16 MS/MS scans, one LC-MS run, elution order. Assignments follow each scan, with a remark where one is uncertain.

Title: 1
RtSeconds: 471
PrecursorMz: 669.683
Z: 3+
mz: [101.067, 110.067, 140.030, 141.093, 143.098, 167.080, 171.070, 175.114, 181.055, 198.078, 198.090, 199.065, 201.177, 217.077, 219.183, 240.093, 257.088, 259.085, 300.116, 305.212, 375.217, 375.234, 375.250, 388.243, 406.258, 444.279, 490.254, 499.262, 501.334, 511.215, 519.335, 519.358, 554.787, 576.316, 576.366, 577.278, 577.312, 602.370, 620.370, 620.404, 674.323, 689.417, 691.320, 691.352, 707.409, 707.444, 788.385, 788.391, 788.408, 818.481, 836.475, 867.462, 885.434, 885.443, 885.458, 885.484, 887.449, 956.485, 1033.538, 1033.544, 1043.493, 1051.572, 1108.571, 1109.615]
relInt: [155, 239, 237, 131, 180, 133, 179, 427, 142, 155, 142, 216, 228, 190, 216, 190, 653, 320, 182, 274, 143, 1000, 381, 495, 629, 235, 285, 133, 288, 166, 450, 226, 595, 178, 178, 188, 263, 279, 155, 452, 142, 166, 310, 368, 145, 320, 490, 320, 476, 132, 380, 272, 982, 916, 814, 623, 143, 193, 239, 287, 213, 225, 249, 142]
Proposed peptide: [+304.2054]-TITSEQSAPPNSN[+0.9840]SIR 0.70; else [+304.2054]-TITSEQSAPPN[+0.9840]SNSIR 0.25
Protein's organism: Arachis hypogaea
Matched peaks (first sequence): 375.234: y3, 885.443: y8, 406.258: b1, 620.404: b3, 519.335: b2, 836.475: b5, 788.391: y7, 501.334: b2-H2O, 1033.544: b7-H2O, 490.254: y4, 602.370: b3-H2O, 305.212: tag ion, 1051.572: b7, 1043.493: y10, 956.485: y9, 577.278: y11-H2O(2+), 511.215: internal PPNSN[+0.9840], 689.417: b4-H2O, 674.323: y6-NH3

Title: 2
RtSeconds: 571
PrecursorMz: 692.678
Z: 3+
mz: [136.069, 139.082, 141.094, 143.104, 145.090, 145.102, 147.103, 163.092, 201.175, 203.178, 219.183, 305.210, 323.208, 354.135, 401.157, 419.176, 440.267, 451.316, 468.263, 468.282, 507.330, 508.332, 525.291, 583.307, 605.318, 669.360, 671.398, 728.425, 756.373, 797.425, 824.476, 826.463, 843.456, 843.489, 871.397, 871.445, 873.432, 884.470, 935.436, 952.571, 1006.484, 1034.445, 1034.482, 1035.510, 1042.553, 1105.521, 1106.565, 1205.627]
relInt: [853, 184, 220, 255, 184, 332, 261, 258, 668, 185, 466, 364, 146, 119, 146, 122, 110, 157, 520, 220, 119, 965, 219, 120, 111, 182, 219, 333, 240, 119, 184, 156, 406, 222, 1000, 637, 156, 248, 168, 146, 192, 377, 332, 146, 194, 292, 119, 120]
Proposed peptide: [+304.2054]-YGGSSDYAQN[+0.9840]GYGK[+304.2054] 0.99
Molecular formula: C77[13C]14H134N22[15N]2O31 | Share of listed intensity explained: 38%
Matched peaks: 871.397: b6, 508.332: y2, 843.456: y5, 728.425: y4, 1034.482: b7, 1105.521: b8, 756.373: b5, 468.282: b1, 525.291: b2, 671.398: y3, 1042.553: y7, 1006.484: a7, 669.360: b4, 451.316: y1, 1205.627: y8

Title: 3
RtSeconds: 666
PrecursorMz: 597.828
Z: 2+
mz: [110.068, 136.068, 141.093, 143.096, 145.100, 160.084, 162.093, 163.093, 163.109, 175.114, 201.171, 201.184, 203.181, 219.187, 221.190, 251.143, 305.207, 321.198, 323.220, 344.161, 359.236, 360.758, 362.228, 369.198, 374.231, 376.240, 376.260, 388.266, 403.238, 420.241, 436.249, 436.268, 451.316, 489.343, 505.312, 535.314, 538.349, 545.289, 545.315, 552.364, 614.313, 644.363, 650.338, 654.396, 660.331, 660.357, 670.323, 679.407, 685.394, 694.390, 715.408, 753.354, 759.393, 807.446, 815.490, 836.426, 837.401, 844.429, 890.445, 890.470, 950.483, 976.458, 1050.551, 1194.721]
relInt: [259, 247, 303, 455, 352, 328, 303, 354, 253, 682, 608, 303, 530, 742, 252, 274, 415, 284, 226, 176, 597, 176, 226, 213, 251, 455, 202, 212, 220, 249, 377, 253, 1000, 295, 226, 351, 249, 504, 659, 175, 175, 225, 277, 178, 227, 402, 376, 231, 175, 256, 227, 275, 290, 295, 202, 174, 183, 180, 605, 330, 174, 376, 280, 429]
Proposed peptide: [+304.2054]-MVN[+0.9840]ADLAR 0.35; else something else 0.65
Matched peaks: 175.114: y1, 545.315: y5, 359.236: y3, 305.207: tag ion, 436.249: b1, 535.314: b2, 759.393: y7, 650.338: b3, 660.331: y6, 836.426: b5

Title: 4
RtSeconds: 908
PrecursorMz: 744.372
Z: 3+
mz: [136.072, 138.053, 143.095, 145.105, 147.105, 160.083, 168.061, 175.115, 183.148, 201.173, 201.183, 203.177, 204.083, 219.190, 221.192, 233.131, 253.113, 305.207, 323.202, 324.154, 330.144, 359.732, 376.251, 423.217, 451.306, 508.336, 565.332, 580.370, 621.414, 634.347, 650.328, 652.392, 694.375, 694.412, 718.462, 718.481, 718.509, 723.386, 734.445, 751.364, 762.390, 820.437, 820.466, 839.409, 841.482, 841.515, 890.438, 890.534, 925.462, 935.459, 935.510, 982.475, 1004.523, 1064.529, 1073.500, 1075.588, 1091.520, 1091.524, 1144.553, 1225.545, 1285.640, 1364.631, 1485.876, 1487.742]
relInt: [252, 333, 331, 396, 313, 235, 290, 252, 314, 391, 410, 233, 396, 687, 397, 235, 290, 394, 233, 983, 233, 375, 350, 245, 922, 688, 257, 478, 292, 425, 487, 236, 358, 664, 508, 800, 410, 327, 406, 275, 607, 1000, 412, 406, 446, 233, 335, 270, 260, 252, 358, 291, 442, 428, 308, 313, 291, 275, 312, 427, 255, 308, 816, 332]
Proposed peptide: [+304.2054]-SEETSSGSSSFFNEK[+304.2054] 0.90
Molecular formula: C81[13C]14H147N23[15N]2O36 | Share of listed intensity explained: 13% | Protein's organism: Arachis hypogaea | Peptide ends: one end was not made by the enzyme
Matched peaks: 694.412: y3, 650.328: b3, 580.370: y2, 841.482: y4, 1225.545: b10-H2O, 1075.588: y6, 982.475: b7, 925.462: b6

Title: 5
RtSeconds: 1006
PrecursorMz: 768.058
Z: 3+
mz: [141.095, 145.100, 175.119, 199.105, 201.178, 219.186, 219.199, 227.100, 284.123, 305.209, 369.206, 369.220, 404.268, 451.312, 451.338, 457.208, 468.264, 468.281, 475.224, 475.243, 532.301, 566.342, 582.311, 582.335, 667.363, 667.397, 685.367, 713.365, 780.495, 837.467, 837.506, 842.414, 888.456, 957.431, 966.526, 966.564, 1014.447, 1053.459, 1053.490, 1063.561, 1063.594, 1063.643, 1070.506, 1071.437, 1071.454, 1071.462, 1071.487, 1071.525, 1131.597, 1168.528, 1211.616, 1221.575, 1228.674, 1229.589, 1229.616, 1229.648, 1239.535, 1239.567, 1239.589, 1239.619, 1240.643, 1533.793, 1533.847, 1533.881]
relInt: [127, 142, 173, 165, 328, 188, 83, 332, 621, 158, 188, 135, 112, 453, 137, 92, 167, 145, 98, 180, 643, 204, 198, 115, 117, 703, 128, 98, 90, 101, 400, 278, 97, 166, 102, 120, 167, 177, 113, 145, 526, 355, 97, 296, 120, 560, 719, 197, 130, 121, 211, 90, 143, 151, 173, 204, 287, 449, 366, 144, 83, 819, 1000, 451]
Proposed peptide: [+304.2054]-YNMEN[+0.9840]GGPAPEGITDK[+304.2054] 0.99
Molecular formula: C85[13C]14H156N24[15N]2O34S | Share of listed intensity explained: 39% | Protein's organism: Arachis hypogaea
Matched peaks: 667.397: y3, 532.301: y7(2+), 284.123: internal PEG, 1071.462: b7, 1063.594: y7, 451.312: y1, 1239.567: b9, 837.506: y5, 842.414: b4, 566.342: y2, 582.311: b2, 1053.459: b7-H2O, 1014.447: b6, 957.431: b5, 468.281: b1, 685.367: a3, 1168.528: b8, 966.526: y6, 713.365: b3, 1221.575: b9-H2O

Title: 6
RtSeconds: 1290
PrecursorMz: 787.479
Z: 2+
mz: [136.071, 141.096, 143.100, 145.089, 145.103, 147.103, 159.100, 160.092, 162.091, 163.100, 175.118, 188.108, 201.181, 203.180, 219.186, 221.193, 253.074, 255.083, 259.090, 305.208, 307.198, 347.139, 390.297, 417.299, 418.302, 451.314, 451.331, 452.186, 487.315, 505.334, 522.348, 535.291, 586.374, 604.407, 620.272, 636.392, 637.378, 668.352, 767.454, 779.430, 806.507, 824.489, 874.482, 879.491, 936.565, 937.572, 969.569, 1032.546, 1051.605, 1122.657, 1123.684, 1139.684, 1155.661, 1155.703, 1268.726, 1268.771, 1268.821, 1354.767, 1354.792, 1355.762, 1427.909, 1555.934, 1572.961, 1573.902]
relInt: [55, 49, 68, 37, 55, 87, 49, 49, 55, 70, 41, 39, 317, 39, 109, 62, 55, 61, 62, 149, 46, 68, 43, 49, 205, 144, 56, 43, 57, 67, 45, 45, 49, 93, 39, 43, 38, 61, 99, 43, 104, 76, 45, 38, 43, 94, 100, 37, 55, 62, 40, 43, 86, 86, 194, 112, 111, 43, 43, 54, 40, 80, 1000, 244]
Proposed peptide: [+304.2054]-ISVYGLNAK[+304.2054] picked at isotope +1 0.99
Molecular formula: C58[13C]14H121N17[15N]2O19 | Share of listed intensity explained: 42%
Matched peaks: 1572.961: precursor, 418.302: b1, 451.314: y1, 806.507: y5, 969.569: y6, 767.454: b4, 937.572: b6, 604.407: b3, 1155.661: y8, 824.489: b5, 505.334: b2, 1122.657: b8, 487.315: b2-H2O, 1051.605: b7, 522.348: y2, 390.297: a1, 636.392: y3

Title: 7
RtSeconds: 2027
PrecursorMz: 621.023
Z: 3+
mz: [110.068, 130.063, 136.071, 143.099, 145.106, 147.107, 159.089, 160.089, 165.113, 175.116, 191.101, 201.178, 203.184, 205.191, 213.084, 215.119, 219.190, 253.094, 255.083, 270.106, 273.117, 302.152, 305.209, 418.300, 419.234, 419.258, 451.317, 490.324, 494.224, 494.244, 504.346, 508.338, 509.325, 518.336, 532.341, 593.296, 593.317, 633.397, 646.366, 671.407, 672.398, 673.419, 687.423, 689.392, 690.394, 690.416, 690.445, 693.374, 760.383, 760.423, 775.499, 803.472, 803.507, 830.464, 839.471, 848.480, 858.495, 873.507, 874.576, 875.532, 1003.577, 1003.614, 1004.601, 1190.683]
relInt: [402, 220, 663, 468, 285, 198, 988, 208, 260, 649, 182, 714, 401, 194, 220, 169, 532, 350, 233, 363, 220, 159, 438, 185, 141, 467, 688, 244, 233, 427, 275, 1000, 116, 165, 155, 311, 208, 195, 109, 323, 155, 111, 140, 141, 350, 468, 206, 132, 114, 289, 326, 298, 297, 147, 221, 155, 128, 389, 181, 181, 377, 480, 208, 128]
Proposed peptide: [+304.2054]-NLTGLAEWYGK[+304.2054] picked at isotope +1 0.99
Molecular formula: C72[13C]14H134N20[15N]2O23 | Share of listed intensity explained: 24%
Matched peaks: 508.338: y2, 451.317: y1, 690.416: b4, 419.258: b1, 1003.577: b7, 775.499: a5, 671.407: y3, 803.507: b5, 504.346: a2, 633.397: b3, 532.341: b2, 672.398: b4-H2O

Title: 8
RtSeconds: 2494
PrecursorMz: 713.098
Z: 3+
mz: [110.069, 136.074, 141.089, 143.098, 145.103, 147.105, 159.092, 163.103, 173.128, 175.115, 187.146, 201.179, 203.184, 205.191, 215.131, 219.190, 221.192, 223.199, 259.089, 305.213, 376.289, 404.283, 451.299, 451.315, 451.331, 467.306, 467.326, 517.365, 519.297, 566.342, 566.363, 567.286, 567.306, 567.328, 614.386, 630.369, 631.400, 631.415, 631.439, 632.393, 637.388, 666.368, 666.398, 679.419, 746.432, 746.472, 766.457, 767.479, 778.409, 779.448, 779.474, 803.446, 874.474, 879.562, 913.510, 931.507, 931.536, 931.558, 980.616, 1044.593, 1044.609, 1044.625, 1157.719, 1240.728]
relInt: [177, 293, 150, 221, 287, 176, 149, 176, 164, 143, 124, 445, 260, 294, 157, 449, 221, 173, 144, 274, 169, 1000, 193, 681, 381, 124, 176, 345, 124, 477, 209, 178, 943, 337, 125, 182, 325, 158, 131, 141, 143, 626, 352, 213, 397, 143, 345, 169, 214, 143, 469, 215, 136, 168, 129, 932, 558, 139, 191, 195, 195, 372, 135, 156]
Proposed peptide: [+304.2054]-ILNN[+0.9840]GNLLTLSLDK[+304.2054] 0.55; else [+304.2054]-ILNNGN[+0.9840]LLTLSLDK[+304.2054] 0.15; else [+304.2054]-ILN[+0.9840]NGNLLTLSLDK[+304.2054] 0.10; else [+304.2054]-VLNNGQLLTLSLDK[+304.2054] picked at isotope +1 0.05
Matched peaks (first sequence): 931.507: b6, 451.315: y1, 566.342: y2, 766.457: y4, 305.213: tag ion, 679.419: y3, 1044.593: b7

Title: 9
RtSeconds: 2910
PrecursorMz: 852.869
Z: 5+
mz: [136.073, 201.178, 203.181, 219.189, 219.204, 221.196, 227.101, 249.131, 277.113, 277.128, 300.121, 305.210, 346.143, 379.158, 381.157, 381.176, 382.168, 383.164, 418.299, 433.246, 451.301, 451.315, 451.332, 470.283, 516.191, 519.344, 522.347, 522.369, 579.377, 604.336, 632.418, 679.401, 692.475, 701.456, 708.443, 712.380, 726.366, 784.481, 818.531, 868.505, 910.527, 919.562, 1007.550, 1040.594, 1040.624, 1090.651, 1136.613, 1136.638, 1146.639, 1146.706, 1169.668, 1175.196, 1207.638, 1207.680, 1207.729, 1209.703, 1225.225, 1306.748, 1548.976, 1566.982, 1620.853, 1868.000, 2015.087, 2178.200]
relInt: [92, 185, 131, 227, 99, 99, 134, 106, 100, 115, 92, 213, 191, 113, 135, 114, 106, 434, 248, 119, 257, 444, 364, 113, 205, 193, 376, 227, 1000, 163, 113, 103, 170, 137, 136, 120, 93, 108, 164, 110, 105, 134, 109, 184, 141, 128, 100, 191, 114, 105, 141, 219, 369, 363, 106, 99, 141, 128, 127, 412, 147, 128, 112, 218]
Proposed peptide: [+304.2054]-ITLSVTQSK[+304.2054]PETGEVIGVFESIQPSDTDLGAK[+304.2054] picked at isotope +1 0.65; else [+304.2054]-ITLSVTQSK[+304.2054]PETGEVIGVFESIQ[+0.9840]PSDTDLGAK[+304.2054] 0.20; else something else 0.15
Matched peaks (first sequence): 579.377: y3, 451.315: y1, 1566.982: b9, 522.347: y2, 1207.638: y9, 418.299: b1, 1175.196: b17(2+), 305.210: tag ion, 516.191: internal PSDTD, 519.344: b2, 1040.594: b14(2+), 818.531: b5, 604.336: y9(2+), 701.456: b4-H2O, 919.562: b6, 1548.976: b9-H2O, 632.418: b3, 300.121: internal PSD

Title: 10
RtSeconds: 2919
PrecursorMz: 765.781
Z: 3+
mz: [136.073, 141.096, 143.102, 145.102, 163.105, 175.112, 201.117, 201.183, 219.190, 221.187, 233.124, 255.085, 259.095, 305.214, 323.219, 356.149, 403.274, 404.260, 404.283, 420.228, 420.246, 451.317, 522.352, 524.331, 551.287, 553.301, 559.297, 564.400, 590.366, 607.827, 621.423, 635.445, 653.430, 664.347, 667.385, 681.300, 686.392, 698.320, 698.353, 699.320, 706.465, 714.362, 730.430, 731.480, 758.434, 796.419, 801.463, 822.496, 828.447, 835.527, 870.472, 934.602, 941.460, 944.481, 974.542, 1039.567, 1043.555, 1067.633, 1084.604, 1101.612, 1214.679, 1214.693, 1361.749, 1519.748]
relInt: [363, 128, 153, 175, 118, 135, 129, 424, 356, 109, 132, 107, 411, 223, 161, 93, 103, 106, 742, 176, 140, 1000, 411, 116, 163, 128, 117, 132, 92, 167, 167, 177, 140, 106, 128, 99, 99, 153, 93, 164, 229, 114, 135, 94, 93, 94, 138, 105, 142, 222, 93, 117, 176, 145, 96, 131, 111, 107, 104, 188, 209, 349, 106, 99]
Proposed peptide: [+304.2054]-VPANN[+0.9840]SVNLFVEALAK[+304.2054] 0.45; else [+304.2054]-VPANNSVN[+0.9840]LFVEALAK[+304.2054] 0.25; else [+304.2054]-VPAN[+0.9840]NSVNLFVEALAK[+304.2054] 0.25
Matched peaks (first sequence): 451.317: y1, 404.283: b1, 522.352: y2, 305.214: tag ion, 835.527: y5, 1214.679: b9, 1101.612: b8, 635.445: y3, 801.463: b5, 934.602: y6, 1361.749: b10, 870.472: b6-H2O

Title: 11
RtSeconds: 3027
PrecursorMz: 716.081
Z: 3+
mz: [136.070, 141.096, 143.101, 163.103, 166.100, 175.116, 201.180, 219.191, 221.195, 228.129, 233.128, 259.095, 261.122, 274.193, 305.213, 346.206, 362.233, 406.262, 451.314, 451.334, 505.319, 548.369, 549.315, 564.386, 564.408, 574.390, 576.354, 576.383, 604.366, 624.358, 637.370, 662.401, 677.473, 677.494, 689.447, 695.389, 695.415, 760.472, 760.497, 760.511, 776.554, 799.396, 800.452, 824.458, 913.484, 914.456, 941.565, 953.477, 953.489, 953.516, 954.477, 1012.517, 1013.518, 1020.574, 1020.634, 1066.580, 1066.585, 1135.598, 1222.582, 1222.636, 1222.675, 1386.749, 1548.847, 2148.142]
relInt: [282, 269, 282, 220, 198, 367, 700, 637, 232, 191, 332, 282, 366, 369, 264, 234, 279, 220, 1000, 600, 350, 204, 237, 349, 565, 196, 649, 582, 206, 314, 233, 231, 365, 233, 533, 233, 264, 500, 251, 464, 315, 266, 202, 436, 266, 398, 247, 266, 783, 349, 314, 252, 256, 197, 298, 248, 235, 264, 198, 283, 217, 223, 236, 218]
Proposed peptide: [+304.2054]-TVAIAPYIVNYSGAVFR picked at isotope +1 0.85; else something else 0.15
Molecular formula: C94[13C]7H157N24[15N]O26 | Share of listed intensity explained: 15%
Matched peaks: 689.447: b4, 175.116: y1, 505.319: b2, 799.396: y7, 305.213: tag ion, 1013.518: y9 13C, 1012.517: y9, 760.497: b5, 549.315: y5, 406.262: b1, 548.369: a3

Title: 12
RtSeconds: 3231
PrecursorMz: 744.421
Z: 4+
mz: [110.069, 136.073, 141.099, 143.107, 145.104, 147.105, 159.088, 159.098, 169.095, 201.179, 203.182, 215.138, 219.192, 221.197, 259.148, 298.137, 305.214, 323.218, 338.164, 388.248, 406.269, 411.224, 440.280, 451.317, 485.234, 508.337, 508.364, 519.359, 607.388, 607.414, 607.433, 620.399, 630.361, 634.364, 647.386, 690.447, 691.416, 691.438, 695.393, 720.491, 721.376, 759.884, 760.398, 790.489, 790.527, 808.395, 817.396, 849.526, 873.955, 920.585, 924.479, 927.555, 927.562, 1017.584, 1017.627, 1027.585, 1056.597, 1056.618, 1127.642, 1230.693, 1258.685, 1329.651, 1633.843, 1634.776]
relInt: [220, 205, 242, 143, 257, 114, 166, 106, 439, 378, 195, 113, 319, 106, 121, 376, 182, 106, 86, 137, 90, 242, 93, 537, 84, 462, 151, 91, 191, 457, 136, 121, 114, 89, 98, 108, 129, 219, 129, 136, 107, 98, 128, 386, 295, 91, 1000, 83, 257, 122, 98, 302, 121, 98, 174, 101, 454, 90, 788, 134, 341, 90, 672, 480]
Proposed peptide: [+304.2054]-TLTAVHEAM[+15.9949]LEDIVLPAEIVGK[+304.2054] picked at isotope +1 0.98
Molecular formula: C119[13C]14H225N31[15N]2O40S | Share of listed intensity explained: 37%
Matched peaks: 1127.642: b8, 451.317: y1, 508.337: y2, 607.414: y3, 1056.597: b7, 790.489: b5, 298.137: internal PAE, 927.555: b6, 411.224: internal LPAE, 110.069: Imm-H, 691.438: b4, 305.214: tag ion, 1017.627: y7, 720.491: y4, 920.585: y6, 620.399: b3, 849.526: y5

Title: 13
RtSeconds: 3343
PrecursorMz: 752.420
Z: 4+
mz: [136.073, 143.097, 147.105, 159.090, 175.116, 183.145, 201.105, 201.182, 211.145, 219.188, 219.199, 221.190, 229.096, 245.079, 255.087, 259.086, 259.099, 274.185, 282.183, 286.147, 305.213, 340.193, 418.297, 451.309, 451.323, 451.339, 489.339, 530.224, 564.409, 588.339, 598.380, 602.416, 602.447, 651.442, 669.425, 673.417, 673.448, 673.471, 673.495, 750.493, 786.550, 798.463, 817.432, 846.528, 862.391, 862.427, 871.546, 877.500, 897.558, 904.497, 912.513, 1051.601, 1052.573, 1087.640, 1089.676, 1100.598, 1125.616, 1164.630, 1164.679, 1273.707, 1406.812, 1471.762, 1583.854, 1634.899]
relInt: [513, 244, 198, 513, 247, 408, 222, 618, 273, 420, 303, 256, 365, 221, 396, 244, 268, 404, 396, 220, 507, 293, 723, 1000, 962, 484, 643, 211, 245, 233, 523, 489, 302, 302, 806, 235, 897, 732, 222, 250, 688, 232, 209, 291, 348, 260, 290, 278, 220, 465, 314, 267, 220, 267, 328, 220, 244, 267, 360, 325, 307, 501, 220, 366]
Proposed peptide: [+304.2054]-LALALGDEN[+0.9840]AVPMPIAAAANEAFK[+304.2054] 0.80; else [+304.2054]-LALALGDENAVPMPIAAAANEAFK[+304.2054] picked at isotope +1 0.10
Matched peaks (first sequence): 451.323: y1, 673.448: b4, 669.425: y3, 418.297: b1, 786.550: b5, 489.339: b2, 598.380: y2, 305.213: tag ion, 602.416: b3, 282.183: internal PIA, 1634.899: y13, 1273.707: b10, 912.513: y5, 1406.812: y11, 1087.640: b8, 1125.616: y8, 798.463: y4, 1583.854: b13-NH3

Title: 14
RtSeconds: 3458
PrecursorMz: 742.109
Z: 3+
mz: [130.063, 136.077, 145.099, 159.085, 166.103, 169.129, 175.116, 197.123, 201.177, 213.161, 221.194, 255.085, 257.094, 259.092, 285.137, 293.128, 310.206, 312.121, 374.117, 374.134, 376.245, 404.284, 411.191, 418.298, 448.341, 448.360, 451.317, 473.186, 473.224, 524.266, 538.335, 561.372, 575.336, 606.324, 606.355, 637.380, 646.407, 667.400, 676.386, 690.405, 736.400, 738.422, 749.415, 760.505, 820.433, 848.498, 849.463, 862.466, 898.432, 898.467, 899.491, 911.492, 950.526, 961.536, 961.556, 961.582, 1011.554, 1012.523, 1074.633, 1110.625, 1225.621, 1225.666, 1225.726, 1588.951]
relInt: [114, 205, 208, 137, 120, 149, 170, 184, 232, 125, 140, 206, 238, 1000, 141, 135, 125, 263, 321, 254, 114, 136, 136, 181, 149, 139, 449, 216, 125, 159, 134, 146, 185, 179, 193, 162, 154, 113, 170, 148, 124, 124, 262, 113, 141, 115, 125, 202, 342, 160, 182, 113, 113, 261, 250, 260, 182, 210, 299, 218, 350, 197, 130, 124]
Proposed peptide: [+304.2054]-VLEIVGISIEQAESK[+304.2054] picked at isotope +1 0.60; else something else 0.40
Matched peaks: 451.317: y1, 646.407: b3, 404.284: b1, 849.463: y5-NH3, 738.422: y4, 667.400: y3

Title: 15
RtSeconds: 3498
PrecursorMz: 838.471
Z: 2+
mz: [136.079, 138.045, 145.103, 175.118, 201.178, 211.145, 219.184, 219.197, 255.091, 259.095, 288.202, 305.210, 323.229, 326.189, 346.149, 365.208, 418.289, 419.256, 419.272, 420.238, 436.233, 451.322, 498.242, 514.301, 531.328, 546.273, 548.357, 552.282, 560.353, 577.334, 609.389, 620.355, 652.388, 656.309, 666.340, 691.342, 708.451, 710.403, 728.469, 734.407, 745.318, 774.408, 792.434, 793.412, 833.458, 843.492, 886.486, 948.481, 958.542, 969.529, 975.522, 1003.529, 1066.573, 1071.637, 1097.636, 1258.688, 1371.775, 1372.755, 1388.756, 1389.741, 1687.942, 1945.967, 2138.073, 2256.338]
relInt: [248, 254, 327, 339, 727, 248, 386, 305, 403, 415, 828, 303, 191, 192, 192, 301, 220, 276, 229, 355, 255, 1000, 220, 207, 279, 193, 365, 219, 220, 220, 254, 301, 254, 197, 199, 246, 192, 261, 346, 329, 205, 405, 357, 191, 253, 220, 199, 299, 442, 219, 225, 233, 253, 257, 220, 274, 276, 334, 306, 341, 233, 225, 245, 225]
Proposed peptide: [+304.2054]-NWLN[+0.9840]DIIVDLR 0.80; else [+304.2054]-N[+0.9840]WLNDIIVDLR 0.15
Matched peaks (first sequence): 288.202: y2, 728.469: y6, 175.118: y1, 1388.756: b9, 948.481: b5, 419.256: b1, 833.458: b4, 843.492: y7, 577.334: a2

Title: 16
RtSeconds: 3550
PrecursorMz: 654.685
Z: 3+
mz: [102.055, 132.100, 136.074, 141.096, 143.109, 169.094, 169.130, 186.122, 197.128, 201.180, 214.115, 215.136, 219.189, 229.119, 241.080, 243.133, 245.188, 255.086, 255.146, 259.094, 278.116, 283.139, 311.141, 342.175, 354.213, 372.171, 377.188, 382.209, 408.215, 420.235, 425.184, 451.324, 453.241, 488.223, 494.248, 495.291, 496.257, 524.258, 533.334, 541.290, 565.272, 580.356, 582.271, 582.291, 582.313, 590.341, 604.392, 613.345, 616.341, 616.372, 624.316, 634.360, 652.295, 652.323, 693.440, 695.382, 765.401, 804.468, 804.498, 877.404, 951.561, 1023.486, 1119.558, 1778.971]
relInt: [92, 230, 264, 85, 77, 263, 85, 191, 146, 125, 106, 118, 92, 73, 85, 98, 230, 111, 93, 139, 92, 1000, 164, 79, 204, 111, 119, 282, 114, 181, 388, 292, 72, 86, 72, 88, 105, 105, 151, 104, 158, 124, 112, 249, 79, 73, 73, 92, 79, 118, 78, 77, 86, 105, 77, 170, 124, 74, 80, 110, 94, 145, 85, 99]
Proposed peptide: FYNVQIEELPANVAELL 0.90
Molecular formula: C91H140N20O28 | Share of listed intensity explained: 32%
Matched peaks: 425.184: b3, 382.209: internal PANV, 136.074: Imm-Y, 582.291: internal PANVAE, 132.100: y1, 245.188: y2, 311.141: b2, 1023.486: b8, 765.401: b6, 377.188: internal YNV, 877.404: b7-NH3, 496.257: a4, 652.323: b5, 524.258: b4, 102.055: Imm-E, 1119.558: b9-NH3, 624.316: a5

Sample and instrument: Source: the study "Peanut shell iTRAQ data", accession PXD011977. Source species: Arachis hypogaea. Sample details: run type: fraction series; material: shell; extract: high-pH reversed-phase peptide fraction; itraq channels: mixed treatment conditions. The protein sample was treated with trypsin for digestion. Spectra from TripleTOF 5600.